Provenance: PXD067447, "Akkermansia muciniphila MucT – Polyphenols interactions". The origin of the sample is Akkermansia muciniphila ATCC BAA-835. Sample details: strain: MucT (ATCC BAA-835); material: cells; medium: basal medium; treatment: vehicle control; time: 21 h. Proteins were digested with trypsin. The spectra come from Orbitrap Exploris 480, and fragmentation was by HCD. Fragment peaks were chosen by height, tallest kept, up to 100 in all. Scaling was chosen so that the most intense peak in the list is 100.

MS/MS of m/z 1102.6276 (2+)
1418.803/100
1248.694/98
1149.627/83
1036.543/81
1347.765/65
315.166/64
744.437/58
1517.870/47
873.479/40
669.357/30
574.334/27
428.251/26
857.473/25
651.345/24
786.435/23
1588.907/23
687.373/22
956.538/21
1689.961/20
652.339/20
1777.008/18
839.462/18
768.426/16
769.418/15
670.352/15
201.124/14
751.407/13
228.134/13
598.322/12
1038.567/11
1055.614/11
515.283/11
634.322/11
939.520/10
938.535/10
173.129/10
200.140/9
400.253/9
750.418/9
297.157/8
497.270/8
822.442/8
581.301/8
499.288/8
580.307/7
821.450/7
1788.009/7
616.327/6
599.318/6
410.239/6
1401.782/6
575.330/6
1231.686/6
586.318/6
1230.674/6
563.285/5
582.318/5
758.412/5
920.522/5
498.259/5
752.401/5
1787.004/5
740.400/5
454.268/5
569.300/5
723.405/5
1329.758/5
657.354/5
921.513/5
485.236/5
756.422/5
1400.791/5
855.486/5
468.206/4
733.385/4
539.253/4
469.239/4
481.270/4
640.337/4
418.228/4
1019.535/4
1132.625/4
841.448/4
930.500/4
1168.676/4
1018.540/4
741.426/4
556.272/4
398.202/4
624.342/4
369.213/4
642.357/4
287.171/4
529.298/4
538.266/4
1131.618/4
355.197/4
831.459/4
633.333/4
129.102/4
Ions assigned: {"y4+": 418.228, "y5+ +R": 574.334, "y7+ +GL": 744.437, "y8+ +E": 873.479, "y9+ +Y": 1036.543, "y10+ +L": 1149.627, "y11+ +V": 1248.694, "y12+ +V": 1347.765, "y13+ +A": 1418.803, "y14+ +V": 1517.870, "y15+ +A": 1588.907, "y16+ +T": 1689.961, "b2+ +SL": 201.124, "b3+ +N": 315.166, "b4+ +L": 428.251, "b5+ +S": 515.283, "b6+ +T": 616.327, "b7+ +A": 687.373, "b8+ +V": 786.435, "b9+ +A": 857.473, "b10+ +V": 956.538, "b11+ +V": 1055.614, "b17+": 1787.004, "y9-H2O+": 1018.540, "y10-H2O+": 1131.618, "y11-H2O+": 1230.674, "y12-H2O+": 1329.758, "y13-H2O+": 1400.791, "y13-NH3+": 1401.782, "b3-H2O+": 297.157, "b4-H2O+": 410.239, "b5-H2O+": 497.270, "b5-NH3+": 498.259, "b6-H2O+": 598.322, "b7-H2O+": 669.357, "b8-H2O+": 768.426, "b9-H2O+": 839.462, "b10-H2O+": 938.535, "b10-NH3+": 939.520, "a2+": 173.129, "a3+": 287.171, "a4+": 400.253, "int(LN-CO)": 200.140, "int(LN)": 228.134, "y9-H2O+ isotope": 1019.535, "y10-H2O+ isotope": 1132.625, "y11-H2O+ isotope": 1231.686, "b17+ isotope": 1788.009}
Peptide: SLNLSTAVAVVLYEGLRQTGI
Conf.: probable, 90%
Molecular formula: C98H166N26O31
Mass error: +8.8 ppm
Matched intensity: 76%
Bond coverage: 15 of 20
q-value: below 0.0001
Protein's organism: Akkermansia muciniphila
Observed mass: 2203.241 Da